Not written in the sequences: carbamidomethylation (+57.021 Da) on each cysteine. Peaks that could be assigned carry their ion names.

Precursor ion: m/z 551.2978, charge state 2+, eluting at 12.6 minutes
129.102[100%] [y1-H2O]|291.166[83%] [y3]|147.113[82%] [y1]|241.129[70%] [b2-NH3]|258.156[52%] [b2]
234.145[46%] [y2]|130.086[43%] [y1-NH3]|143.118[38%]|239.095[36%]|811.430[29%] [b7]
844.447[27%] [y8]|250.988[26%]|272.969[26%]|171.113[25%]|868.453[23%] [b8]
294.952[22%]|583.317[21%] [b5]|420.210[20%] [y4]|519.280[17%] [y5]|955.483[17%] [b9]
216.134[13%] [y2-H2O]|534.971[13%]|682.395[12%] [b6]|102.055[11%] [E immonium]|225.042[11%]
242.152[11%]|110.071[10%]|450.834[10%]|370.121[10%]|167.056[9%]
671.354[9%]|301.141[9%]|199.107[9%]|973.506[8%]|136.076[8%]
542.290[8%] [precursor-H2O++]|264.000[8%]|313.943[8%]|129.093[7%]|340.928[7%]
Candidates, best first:
1) TRPVEVEGSK | very strong
Modifications: none
Elemental formula: C46H80N14O17
Calculated mass: 1100.5826 Da
Precursor error: -1.4 ppm
Explained intensity: 68%
Bonds covered: 6 of 9
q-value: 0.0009
Precursor neutral mass: 1100.581 Da

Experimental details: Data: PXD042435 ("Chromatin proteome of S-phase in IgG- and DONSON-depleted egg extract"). Sample organism: Xenopus laevis. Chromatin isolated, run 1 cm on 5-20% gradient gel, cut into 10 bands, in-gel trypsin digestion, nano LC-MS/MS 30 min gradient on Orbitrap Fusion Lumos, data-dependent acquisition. Experimental condition: material: egg extract replicating chromatin; fraction: band 08. Digestion enzyme: trypsin. The instrument used was Orbitrap Fusion Lumos.